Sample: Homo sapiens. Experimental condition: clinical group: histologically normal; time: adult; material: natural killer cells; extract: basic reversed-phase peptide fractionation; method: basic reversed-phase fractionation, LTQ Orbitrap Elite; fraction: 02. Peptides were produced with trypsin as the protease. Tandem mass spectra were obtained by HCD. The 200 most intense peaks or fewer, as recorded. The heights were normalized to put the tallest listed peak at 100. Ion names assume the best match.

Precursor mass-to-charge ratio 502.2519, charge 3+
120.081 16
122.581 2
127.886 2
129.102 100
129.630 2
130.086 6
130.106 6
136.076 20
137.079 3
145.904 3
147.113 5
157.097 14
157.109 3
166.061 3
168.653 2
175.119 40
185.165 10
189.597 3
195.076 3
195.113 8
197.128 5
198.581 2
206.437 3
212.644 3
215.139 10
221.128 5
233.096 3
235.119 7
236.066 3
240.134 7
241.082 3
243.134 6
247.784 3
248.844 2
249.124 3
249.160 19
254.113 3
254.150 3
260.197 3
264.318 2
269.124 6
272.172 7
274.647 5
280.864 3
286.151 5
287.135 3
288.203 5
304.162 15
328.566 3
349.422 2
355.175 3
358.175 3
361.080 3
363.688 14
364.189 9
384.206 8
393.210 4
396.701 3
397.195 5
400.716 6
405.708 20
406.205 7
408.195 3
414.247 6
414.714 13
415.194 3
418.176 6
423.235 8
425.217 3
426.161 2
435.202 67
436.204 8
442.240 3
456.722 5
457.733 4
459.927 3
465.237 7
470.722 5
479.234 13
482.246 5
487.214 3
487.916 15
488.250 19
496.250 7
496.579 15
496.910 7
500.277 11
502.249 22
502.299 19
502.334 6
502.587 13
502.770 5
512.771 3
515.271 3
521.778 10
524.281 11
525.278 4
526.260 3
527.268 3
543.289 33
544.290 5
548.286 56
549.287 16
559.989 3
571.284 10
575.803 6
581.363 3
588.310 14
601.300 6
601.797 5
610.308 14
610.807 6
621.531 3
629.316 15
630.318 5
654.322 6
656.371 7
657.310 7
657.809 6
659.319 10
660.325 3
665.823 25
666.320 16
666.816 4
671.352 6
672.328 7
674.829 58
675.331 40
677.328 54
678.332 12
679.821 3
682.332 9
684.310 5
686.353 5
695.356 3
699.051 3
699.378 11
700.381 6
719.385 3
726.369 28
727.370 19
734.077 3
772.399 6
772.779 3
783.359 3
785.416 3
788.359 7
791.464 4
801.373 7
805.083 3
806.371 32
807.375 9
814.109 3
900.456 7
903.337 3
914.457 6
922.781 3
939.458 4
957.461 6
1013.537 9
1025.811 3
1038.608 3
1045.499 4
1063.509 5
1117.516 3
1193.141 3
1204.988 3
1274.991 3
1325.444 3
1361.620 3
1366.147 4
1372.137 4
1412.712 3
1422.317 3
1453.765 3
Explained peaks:
  129.102 a1
  435.202 y3
  674.829 y10++
  548.286 y4
  677.328 y5
  175.119 y1
  675.331 y10++ 13C
  543.289 a4
  806.371 y6
  665.823 b10++
  502.249 parent+++
  405.708 b6-H2O++
  549.287 y4 13C
  666.320 b10++ 13C
  496.579 parent-NH3+++
  304.162 y2
  610.308 y9++
  157.097 b1
  414.714 b6++
  479.234 b7++
  502.587 parent+++ 13C
  678.332 y5 13C
  699.378 b5
  659.319 y5-H2O
  571.284 b4
  215.139 EL-CO internal
  807.375 y6 13C
  436.204 y3 13C
  406.205 b6-NH3++
  657.310 b10-NH3++
  496.250 parent-H2O+++
  788.359 y6-H2O
  496.910 parent-NH3+++ 13C
  418.176 y3-NH3
  957.461 b7
  414.247 a3
  700.381 b5 13C
  243.134 EL internal
  130.106 a1 13C
  657.809 b10-NH3++ 13C
  610.807 y9++ 13C
  601.300 b9++
  1063.509 y8
  470.722 b7-NH3++
  286.151 y2-H2O
  274.647 y4++
  601.797 b9++ 13C
  544.290 a4 13C
  666.816 b10++ 13C2
  939.458 b7-H2O
  1045.499 y8-H2O
  425.217 b3-NH3
  287.135 y2-NH3
  442.240 b3
  355.175 y8+++
  660.325 y5-H2O 13C
  157.109 y1-H2O
  415.194 ERE internal
Suggested sequence: (carb)-IEREKEELMER - firm
Modified residues: carbamylation on the N-terminus
Molecular formula: C61H105N19O23S
Monoisotopic mass: 1503.7351 Da
Intensity explained: 58%
Observed mass: 1503.734 Da
Residues the ladder does not order: none